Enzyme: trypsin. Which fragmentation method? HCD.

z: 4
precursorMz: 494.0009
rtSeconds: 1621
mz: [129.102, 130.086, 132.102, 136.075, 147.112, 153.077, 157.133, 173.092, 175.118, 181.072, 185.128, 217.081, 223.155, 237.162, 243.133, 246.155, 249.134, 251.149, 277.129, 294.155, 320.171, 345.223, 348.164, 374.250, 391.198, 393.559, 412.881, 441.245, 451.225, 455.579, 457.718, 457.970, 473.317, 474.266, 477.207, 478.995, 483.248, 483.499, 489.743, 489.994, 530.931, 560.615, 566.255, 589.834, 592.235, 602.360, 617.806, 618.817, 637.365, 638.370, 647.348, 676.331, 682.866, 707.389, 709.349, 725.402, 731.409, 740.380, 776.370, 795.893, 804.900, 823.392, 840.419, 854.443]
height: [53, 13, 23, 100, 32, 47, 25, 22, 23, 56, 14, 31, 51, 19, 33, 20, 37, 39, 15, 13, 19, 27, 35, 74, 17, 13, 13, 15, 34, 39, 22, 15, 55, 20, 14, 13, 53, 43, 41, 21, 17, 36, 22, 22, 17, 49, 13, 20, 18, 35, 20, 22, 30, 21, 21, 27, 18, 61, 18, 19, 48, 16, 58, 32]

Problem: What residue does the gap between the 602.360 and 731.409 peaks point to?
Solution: The residue matching the gap of 129.049 is glutamate (E), residue mass 129.043.

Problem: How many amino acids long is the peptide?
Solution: Residue count: 16.

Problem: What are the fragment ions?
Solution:
ion	m/z
y(1)+	147.112
y(3)+	374.250
y(4)+	473.317
y(4)++	237.162
y(5)+	602.360
y(6)+	731.409
y(9)++	589.834
y(9)+++	393.559
y(10)++	647.348
y(11)++	682.866
y(11)+++	455.579
y(12)++	740.380
y(13)++	804.900
y(14)++	840.419
y(14)+++	560.615
b(1)+	181.072
b(2)+	294.155
y(1)-H2O+	129.102
y(1)-NH3+	130.086
y(13)-H2O++	795.893
a(1)+	153.077
p-NH3++++	489.743
int. IA-CO	157.133
int. IA	185.128
immonium Y	136.075
p-NH3++++ M+1	489.994

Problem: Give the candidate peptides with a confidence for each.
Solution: (+43.01)-HIAEDADRKYEEVARK [near certain]

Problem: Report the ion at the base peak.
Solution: At m/z 136.075: immonium Y, corresponding to the immonium ion of tyrosine.

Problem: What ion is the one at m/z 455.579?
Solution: At m/z 455.579 the ion is y(11)+++, which denotes the last 11 residues (ADRKYEEVARK), charge 3+.

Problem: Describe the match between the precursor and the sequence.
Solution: That is an error of -0.9 ppm, since the calculated m/z is 494.0013.